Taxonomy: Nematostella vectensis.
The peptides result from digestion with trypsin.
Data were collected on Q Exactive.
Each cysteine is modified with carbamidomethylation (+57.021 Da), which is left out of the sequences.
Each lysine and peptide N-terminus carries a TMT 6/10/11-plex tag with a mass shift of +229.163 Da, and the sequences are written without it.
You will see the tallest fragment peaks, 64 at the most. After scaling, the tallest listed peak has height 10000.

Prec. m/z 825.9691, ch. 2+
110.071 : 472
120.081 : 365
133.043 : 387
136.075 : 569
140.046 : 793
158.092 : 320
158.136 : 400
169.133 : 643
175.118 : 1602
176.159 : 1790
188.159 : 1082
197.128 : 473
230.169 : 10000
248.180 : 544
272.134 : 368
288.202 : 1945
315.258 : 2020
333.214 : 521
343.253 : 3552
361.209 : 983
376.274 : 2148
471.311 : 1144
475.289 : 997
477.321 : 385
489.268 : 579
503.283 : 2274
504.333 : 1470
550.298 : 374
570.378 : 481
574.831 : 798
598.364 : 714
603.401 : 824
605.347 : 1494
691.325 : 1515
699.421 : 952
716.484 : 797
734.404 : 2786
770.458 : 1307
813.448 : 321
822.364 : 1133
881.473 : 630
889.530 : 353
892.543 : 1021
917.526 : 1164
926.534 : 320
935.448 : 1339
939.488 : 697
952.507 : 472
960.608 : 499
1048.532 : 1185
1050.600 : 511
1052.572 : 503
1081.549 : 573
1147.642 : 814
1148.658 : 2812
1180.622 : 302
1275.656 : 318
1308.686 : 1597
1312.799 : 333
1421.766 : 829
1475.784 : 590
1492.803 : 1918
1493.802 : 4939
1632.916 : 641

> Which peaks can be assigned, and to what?
- y1, 376.274
- y2, 477.321
- y4, 734.404
- y5, 881.473
- y6, 952.507
- y7, 1081.549
- y8, 1180.622
- y9, 1308.686
- b1, 343.253
- b2, 471.311
- b3, 570.378
- b4, 699.421
- b5, 770.458
- b6, 917.526
- b9, 1275.656
- a1, 315.258
- a6, 889.530
- immonium F, 120.081
- immonium C(cam), 133.043
- tag ion, 230.169

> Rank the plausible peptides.
LQVEAFPCTK, 0.99

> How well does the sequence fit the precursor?
The expected m/z is 825.9681, making the error +1.2 ppm.

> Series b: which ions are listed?
b1, b2, b3, b4, b5, b6 and b9.

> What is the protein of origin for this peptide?
Kinesin-like protein (NEMVEDRAFT_v1g100691, A7S1C9), residues 724 to 733 (not unique: other genes encoding it, 1).